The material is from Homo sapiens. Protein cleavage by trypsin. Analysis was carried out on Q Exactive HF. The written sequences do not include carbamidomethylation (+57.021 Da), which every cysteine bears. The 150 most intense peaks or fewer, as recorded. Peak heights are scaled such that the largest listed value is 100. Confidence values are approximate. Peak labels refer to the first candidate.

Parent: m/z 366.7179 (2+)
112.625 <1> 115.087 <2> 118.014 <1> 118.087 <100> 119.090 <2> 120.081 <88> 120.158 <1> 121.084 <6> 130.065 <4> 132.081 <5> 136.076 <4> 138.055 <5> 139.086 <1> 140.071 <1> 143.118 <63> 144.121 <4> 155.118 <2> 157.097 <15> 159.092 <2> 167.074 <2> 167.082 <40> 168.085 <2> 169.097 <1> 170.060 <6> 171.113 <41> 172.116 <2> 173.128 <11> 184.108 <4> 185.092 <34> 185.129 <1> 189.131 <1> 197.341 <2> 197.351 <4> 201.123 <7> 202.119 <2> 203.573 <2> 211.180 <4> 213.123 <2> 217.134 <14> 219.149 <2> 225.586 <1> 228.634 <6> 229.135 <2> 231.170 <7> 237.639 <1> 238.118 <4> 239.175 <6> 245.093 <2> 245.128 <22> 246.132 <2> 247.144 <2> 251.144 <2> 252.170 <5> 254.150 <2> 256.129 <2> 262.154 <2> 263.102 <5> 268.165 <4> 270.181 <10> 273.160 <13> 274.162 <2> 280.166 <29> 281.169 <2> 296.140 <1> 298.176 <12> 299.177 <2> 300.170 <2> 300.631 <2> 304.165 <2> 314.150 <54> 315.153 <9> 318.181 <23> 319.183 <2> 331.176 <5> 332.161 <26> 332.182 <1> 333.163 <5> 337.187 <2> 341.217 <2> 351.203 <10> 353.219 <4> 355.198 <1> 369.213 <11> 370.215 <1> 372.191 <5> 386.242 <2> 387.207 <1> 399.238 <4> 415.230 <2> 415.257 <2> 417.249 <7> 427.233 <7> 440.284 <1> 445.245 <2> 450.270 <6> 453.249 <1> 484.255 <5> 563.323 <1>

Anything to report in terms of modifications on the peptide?
No, nothing to report.

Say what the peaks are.
y1: 118.087
y1 isotope: 119.090
immonium F: 120.081
immonium F isotope: 121.084
a2: 143.118
a2 isotope: 144.121
internal PS-CO: 157.097
internal PS-H2O: 167.082
internal PS-H2O isotope: 168.085
b2: 171.113
b2 isotope: 172.116
internal SI-CO: 173.128
internal PS: 185.092
internal SI: 201.123
internal FP-CO: 217.134
internal VF-CO: 219.149
y2: 231.170
internal FP: 245.128
internal FP isotope: 246.132
internal VF: 247.144
internal PSI-H2O: 280.166
internal PSI-H2O isotope: 281.169
internal PSI: 298.176
internal PSI isotope: 299.177
b3-H2O: 300.170
internal FPS-H2O: 314.150
internal FPS-H2O isotope: 315.153
b3: 318.181
b3 isotope: 319.183
internal FPS: 332.161
internal FPS isotope: 333.163
b4: 415.230
y4: 415.257
internal FPSI: 445.245
b5-H2O: 484.255

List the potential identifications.
* AVFPSIV (confidence 90%)

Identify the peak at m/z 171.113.
The ion at m/z 171.113 is b2, corresponding to the first 2 residues (AV), charge 1+.

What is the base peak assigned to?
m/z 118.087 is y1: the last residue (V), charge 1+.

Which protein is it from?
Actin, cytoplasmic 2 (ACTG1, P63261), residues 29 to 35 (other genes whose proteins hold it: 10).